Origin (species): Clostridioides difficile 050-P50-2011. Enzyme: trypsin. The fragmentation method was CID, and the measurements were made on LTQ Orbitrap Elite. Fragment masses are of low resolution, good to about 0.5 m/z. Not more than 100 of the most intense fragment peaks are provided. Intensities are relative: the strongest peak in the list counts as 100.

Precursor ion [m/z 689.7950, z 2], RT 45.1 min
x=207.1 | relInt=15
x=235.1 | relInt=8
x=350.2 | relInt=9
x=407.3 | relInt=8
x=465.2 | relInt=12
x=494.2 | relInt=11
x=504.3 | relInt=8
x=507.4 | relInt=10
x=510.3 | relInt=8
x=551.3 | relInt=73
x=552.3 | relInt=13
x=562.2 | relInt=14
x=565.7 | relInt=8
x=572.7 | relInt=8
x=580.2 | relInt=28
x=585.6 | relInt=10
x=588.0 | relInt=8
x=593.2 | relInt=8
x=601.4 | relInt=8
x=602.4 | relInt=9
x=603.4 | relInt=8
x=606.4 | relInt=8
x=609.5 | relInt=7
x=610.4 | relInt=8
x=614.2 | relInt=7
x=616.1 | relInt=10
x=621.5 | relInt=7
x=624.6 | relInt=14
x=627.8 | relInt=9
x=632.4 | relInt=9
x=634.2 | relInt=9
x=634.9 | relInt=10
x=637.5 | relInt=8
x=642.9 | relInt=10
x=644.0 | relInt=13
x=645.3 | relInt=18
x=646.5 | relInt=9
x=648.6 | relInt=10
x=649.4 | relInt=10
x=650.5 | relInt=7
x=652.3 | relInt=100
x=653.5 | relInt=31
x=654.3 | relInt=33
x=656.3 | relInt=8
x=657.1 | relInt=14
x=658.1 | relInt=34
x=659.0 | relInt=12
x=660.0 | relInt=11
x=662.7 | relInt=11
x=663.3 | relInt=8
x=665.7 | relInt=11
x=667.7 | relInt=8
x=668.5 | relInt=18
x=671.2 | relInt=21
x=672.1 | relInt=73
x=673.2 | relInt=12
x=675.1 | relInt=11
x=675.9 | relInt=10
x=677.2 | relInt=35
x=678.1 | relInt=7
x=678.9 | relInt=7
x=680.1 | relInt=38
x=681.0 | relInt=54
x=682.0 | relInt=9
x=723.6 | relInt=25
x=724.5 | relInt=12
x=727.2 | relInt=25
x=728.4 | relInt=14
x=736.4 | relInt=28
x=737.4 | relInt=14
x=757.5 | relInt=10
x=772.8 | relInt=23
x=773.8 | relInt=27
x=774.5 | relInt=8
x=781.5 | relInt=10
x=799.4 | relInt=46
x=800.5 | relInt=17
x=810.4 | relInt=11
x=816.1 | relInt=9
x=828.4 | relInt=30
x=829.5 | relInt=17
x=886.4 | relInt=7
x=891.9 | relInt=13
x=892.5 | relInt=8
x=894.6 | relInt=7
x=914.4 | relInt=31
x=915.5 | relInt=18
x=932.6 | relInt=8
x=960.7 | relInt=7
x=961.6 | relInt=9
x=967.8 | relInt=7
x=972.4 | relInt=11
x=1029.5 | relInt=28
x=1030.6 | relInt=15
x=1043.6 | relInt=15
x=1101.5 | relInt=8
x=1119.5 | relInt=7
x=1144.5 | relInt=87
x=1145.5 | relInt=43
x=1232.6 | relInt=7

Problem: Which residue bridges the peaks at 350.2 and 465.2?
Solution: Measured gap 115.0 versus residue mass 115.0: a match to aspartate (D).

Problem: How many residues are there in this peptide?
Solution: A total of 12 residues.

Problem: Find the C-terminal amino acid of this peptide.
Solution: K, that is, lysine.

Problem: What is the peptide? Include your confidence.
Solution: AYDDDFTGSM(ox)LK
Match confidence: 99%

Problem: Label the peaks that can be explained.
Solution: y3+ = 407.3, y4+ = 494.2, y5+ = 551.3, y6+ = 652.3, y7+ = 799.4, y8+ = 914.4, y9+ = 1029.5, y10+ = 1144.5, y10++ = 572.7, y11++ = 654.3, b2+ = 235.1, b3+ = 350.2, b4+ = 465.2, b5+ = 580.2, b6+ = 727.2, b7+ = 828.4, b9+ = 972.4, b10+ = 1119.5, b11+ = 1232.6, b5-H2O+ = 562.2, b7-H2O+ = 810.4, a2+ = 207.1, precursor-H2O++ = 681.0, y5+ iso1 = 552.3, y6+ iso1 = 653.5, b6+ iso1 = 728.4, y7+ iso1 = 800.5, b7+ iso1 = 829.5, y8+ iso1 = 915.5, y9+ iso1 = 1030.6, y10+ iso1 = 1145.5

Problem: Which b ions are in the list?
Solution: b2, b3, b4, b5, b6, b7, b9, b10 and b11.

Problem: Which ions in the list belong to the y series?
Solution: y3, y4, y5, y6, y7, y8, y9, y10 and y11.

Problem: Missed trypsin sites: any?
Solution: Zero.